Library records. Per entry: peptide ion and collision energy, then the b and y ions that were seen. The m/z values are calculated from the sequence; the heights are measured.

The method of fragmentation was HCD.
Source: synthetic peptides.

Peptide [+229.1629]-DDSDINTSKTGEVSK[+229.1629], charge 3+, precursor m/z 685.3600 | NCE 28
376.276	23	y1
460.224	14	b2
463.308	93	y2
489.295	20	y7++
562.376	52	y3
583.335	10	y9++
603.296	14	b9++
640.356	10	y10++
653.820	94	b10++
662.283	52	b4
682.331	11	b11++
691.419	20	y4
696.898	48	y11++
746.852	25	b12++
748.440	84	y5
775.367	29	b5
796.386	16	b13++
849.488	100	y6
889.410	35	b6
977.583	12	y7
990.458	25	b7
1077.490	42	b8

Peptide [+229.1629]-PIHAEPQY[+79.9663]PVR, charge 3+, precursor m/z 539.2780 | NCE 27
175.119	8	y1
289.187	27	b3++
324.705	26	b4++
371.240	7	y3
389.226	86	b5++
420.194	100	y6++
437.753	4	b6++
440.307	9	b2
484.716	2	y7++
501.782	4	b7++
520.234	2	y8++
577.366	13	b3
588.763	2	y9++
614.270	5	y4
623.297	7	b8++
648.403	7	b4
721.358	3	b10++
777.446	31	b5
839.381	50	y6
968.424	2	y7
1039.461	4	y8

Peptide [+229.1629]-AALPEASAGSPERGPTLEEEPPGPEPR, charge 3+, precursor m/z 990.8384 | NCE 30
175.119	2	y1
272.172	41	y2
301.207	11	b1
372.244	20	b2
375.201	2	y7++
485.328	48	b3
711.424	11	b5
733.894	13	b13++
749.394	74	y7
762.404	4	b14++
782.461	4	b6
830.918	13	y15++
869.493	2	b7
878.437	7	y8
917.997	2	b17++
940.530	4	b8
943.966	4	y17++
982.518	11	b18++
997.552	2	b9
1007.479	6	y9
1015.993	2	y19++
1047.039	17	b19++
1051.511	4	y20++
1084.584	7	b10
1095.027	6	y21++
1111.561	100	b20++
1130.546	19	y22++
1136.522	4	y10
1160.087	4	b21++
1195.067	2	y23++
1237.124	6	b23++
1243.593	72	y24++
1300.135	11	y25++
1310.679	4	b12
1335.654	15	y26++
1350.172	35	b25++
1350.654	31	y12
1447.706	2	y13
1504.728	7	y14

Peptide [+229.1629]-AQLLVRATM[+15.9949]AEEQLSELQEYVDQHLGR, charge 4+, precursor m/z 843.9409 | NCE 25
232.140	33	y2
725.369	33	y6
824.437	33	y7
900.498	33	b14++
987.501	67	y8
1008.535	100	b16++
1065.077	33	b17++
1116.543	33	y9
1244.602	33	y10

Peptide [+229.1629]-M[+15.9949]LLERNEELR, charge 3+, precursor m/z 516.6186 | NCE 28
175.119	47	y1
288.203	100	y2
377.206	9	b1
408.720	27	y6++
417.246	15	y3
444.762	3	b5++
473.241	4	y7++
490.290	15	b2
501.784	2	b6++
529.783	6	y8++
546.288	9	y4
566.305	8	b7++
586.325	15	y9++
603.374	5	b3
630.826	32	b8++
660.331	25	y5
687.368	5	b9++
732.416	3	b4

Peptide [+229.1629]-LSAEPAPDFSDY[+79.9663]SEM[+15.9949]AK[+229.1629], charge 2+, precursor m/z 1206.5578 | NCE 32
343.254	21	b1
376.276	22	y1
430.286	17	b2
447.313	12	y2
501.323	23	b3
594.348	7	y3
630.366	100	b4
723.391	2	y4
727.419	9	b5
798.456	35	b6
807.833	6	y11++
810.423	3	y5
891.878	5	y13++
1010.536	22	b8
1035.434	1	y16++
1053.453	7	y6
1157.604	34	b9
1168.479	2	y7
1244.636	2	b10
1255.511	3	y8
1359.663	9	b11
1402.580	9	y9
1614.660	9	y11
1782.750	11	y13
1818.767	2	b14

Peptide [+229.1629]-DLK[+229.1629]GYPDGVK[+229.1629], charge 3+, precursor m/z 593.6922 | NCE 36
345.197	30	b1
372.726	10	y5++
376.276	35	y1
408.273	13	b3++
436.784	28	b4++
454.258	1	y6++
458.281	8	b2
475.344	5	y2
518.316	89	b5++
532.366	100	y3
566.842	4	b6++
624.355	96	b7++
647.393	14	y4
652.866	13	b8++
661.398	10	y8++
702.400	10	b9++
717.940	26	y9++
744.445	66	y5
815.539	3	b3
872.561	5	b4
907.509	5	y6
964.530	10	y7
1035.624	8	b5
1247.704	5	b7
1403.793	1	b9

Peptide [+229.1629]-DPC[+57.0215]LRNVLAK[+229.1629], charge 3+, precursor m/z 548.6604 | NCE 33
345.197	48	b1
376.276	7	y1
436.237	7	b5++
447.313	12	y2
493.258	3	b6++
521.850	1	y7++
542.792	2	b7++
560.397	9	y3
599.334	2	b8++
602.281	4	b3
634.853	3	b9++
650.392	100	y9++
659.465	3	y4
715.365	3	b4
773.508	4	y5

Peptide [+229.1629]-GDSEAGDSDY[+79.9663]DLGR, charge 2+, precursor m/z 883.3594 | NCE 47
175.119	59	y1
232.140	24	y2
287.192	13	b1
345.224	100	y3
402.219	53	b2
460.251	5	y4
489.251	18	b3
618.293	35	b4
689.330	12	b5
703.281	13	y5
746.352	8	b6
861.379	17	b7
905.340	8	y7
948.411	1	b8
1063.438	9	b9
1148.426	1	y10

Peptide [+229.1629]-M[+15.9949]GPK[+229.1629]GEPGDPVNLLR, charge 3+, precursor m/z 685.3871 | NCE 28
175.119	18	y1
288.203	1	y2
356.229	1	y6++
377.206	5	b1
434.227	1	b2
444.772	3	b4++
473.283	2	b5++
490.780	2	y9++
537.805	28	b6++
614.842	1	b8++
672.355	100	b9++
711.451	83	y6
770.416	2	b11++
810.967	2	y13++
827.437	5	b12++
839.478	7	y14++
883.979	3	b13++
940.521	2	b14++
980.552	9	y9

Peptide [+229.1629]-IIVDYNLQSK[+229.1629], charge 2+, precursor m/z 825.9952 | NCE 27
343.254	87	b1
376.276	27	y1
456.338	63	b2
463.308	33	y2
555.407	41	b3
591.366	26	y3
670.434	100	b4
704.450	16	y4
818.493	28	y5
833.497	16	b5
947.540	16	b6
981.557	67	y6
1060.624	14	b7
1096.584	34	y7
1195.652	36	y8
1275.715	4	b9
1308.736	44	y9

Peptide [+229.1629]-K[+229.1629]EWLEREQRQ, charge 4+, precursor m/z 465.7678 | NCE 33
147.076	6	y1
294.218	5	b1++
303.178	6	y2
358.694	12	y5++
358.739	23	b2++
431.236	15	y3
434.264	100	b6+++
451.779	37	b3++
477.278	16	b7+++
479.757	2	y7++
508.321	22	b4++
519.964	12	b8+++
560.279	7	y4
571.998	4	b9+++
572.842	14	b5++
637.318	4	y9++